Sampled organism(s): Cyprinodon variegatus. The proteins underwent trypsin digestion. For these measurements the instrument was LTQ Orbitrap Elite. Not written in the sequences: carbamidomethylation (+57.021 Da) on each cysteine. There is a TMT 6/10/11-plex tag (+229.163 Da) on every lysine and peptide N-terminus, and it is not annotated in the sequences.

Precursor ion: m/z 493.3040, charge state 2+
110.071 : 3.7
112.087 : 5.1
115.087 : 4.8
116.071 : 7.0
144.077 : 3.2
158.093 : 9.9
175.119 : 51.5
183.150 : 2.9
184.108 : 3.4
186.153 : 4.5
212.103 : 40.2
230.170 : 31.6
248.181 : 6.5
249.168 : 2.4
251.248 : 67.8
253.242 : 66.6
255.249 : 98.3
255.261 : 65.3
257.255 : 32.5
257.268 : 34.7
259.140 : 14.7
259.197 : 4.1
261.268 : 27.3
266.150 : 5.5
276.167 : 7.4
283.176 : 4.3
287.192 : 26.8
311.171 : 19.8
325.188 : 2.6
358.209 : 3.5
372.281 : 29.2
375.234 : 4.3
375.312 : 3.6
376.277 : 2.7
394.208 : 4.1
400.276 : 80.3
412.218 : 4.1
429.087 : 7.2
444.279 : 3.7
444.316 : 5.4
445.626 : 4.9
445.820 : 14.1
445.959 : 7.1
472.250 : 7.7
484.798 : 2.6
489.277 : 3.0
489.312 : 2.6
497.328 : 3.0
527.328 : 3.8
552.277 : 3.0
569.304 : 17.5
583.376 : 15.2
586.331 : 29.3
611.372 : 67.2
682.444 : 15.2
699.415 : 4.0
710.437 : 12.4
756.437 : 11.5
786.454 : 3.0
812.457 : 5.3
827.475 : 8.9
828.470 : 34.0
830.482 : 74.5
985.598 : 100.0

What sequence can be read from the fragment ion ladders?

A neutral mass of 984.593 Da follows from the precursor at m/z 493.3040 with charge 2+.

y series (read from the C-terminus; start 19.018, water plus a proton):
y1 175.119: +156.101 = R
y2 276.167: +101.048 = T
y3 375.234: +99.067 = V
y4 489.277: +114.043 = N
y5 586.331: +97.054 = P
y6 699.415: +113.084 = L/I
MH+ exceeds the last y ion by 286.19, corresponding to G with the terminal +229.16

b ions: N-terminus first, starting mass one proton (1.007):
b1 287.192: +286.185 = G with the terminal +229.16
b2 400.276: +113.084 = L/I
b3 497.328: +97.052 = P
b4 611.372: +114.044 = N
b5 710.437: +99.065 = V
What is left from the last b ion to MH+ less water: 257.15 = a gap, perhaps R + T

The assignment is GLPNVTR, and calculation gives its mass as 984.592 Da. Note that the steps do not separate L from I.

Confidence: 99%
Explained peaks:
112.087	Imm-R-NH3
158.093	y1-NH3
175.119	y1
230.170	tag ion
259.140	y2-NH3
259.197	a1
276.167	y2
287.192	b1
311.171	internal-PNV
325.188	internal-LPN
358.209	y3-NH3
372.281	a2
375.234	y3
400.276	b2
412.218	internal-PNVT
472.250	y4-NH3
489.277	y4
497.328	b3
569.304	y5-NH3
583.376	a4
586.331	y5
611.372	b4
682.444	a5
699.415	y6
710.437	b5
985.598	precursor